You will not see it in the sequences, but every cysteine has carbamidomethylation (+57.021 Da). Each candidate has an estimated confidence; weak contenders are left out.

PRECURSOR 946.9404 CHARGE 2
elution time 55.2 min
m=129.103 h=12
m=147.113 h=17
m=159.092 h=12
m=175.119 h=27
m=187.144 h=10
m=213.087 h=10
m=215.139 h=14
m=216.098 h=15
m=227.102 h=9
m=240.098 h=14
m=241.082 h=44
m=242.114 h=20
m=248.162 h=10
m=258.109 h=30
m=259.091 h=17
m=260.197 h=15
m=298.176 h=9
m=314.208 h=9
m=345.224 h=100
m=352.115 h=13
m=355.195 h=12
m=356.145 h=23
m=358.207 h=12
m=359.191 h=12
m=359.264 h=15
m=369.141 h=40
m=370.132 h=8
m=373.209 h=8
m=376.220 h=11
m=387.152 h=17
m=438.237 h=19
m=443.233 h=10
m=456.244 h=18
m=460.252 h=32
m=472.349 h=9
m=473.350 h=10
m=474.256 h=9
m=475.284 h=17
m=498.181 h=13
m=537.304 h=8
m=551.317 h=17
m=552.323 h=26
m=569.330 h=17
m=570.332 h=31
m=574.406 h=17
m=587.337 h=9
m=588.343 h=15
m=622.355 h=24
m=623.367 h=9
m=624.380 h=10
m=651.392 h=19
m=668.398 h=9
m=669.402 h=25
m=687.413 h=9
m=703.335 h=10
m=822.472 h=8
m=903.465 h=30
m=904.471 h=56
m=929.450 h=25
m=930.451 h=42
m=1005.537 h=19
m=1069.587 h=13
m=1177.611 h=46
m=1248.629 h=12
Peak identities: 147.113 (y1 +K), 248.162 (y2 +T), 376.220 (y3 +Q), 475.284 (y4 +V), 622.355 (y5 +F), 822.472 (y7 +SI), 1177.611 (y10 +PEE), 259.091 (b2 +EE), 387.152 (b3 +Q), 129.103 (y1-H2O), 358.207 (y3-H2O), 359.191 (y3-NH3), 241.082 (b2-H2O), 369.141 (b3-H2O), 498.181 (b4-H2O), 356.145 (internal PEE), 703.335 (internal PEESIF)
ID: EEQEEAPEESIFVQTK
Probability correct: 99%
Modified residues: none
Elemental formula: C81H125N19O33
Explained intensity: 28%
Bonds covered: 9 of 15
Order taken from the database: E4-A6, P7-E9, S10-I11

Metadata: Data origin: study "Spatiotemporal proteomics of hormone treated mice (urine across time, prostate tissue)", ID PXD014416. Source organism: Mus musculus. The sample: material: prostate; treatment: untreated; time: 8 weeks. Peptides were produced with trypsin as the protease. The mass spectrometer used was Q Exactive, with HCD as the fragmentation method.